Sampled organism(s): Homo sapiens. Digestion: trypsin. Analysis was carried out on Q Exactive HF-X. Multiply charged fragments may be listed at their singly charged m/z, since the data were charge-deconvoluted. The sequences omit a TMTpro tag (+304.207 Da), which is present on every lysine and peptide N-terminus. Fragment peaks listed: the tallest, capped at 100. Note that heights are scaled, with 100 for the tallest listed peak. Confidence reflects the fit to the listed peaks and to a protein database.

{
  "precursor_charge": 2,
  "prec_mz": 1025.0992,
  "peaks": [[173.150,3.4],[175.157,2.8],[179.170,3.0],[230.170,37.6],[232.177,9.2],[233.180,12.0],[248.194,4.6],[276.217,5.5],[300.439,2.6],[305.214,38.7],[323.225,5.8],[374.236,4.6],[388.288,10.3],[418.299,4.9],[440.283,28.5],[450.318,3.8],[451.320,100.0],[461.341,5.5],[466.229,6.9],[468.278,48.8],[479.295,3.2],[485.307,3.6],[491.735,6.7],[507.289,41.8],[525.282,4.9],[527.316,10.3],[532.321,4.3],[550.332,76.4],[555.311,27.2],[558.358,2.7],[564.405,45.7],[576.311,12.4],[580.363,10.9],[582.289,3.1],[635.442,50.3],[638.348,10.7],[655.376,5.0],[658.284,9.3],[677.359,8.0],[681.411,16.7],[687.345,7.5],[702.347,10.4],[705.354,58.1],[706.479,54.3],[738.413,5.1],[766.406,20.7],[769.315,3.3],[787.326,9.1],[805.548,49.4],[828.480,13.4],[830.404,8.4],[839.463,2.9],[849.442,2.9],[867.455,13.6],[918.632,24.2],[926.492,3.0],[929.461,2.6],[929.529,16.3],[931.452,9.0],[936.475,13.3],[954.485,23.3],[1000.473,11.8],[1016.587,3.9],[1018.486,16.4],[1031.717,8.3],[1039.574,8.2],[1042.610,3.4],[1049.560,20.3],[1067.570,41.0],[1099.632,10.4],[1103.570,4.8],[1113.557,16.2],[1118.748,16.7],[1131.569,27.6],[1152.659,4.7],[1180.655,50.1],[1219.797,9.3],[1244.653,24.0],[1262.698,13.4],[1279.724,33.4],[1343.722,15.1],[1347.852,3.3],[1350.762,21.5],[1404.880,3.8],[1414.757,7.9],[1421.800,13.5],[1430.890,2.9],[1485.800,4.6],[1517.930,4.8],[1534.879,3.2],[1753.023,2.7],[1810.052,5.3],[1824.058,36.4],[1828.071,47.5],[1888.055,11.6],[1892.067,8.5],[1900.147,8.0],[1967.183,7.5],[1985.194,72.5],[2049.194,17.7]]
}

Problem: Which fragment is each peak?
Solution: 451.320 -> y1, 564.405 -> y2, 635.442 -> y3, 706.479 -> y4, 805.548 -> y5, 918.632 -> y6, 1031.717 -> y7, 1118.748 -> y8, 1219.797 -> y9, 1347.852 -> y10, 468.278 -> b1, 555.311 -> b2, 702.347 -> b3, 830.404 -> b4, 931.452 -> b5, 1018.486 -> b6, 1131.569 -> b7, 1244.653 -> b8, 1343.722 -> b9, 1414.757 -> b10, 1485.800 -> b11, 1430.890 -> y11-CH4SO, 1517.930 -> y12-CH4SO, 638.348 -> b3-CH4SO, 766.406 -> b4-CH4SO, 867.455 -> b5-CH4SO, 954.485 -> b6-CH4SO, 1000.473 -> b6-H2O, 1067.570 -> b7-CH4SO, 1113.557 -> b7-H2O, 1180.655 -> b8-CH4SO, 1279.724 -> b9-CH4SO, 1350.762 -> b10-CH4SO, 1421.800 -> b11-CH4SO, 1534.879 -> b12-CH4SO, 440.283 -> a1, 527.316 -> a2, 1103.570 -> a7, 1016.587 -> precursor-NH3^2, 2049.194 -> precursor, 305.214 -> intact tag

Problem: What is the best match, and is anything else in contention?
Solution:
1) YSM[Oxidation]QTSLIVAALK (secure)

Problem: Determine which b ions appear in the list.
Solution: b1, b2, b3, b4, b5, b6, b7, b8, b9, b10 and b11.

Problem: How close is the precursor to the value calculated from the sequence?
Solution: Calculation gives m/z 1025.0991, hence an error of +0.1 ppm.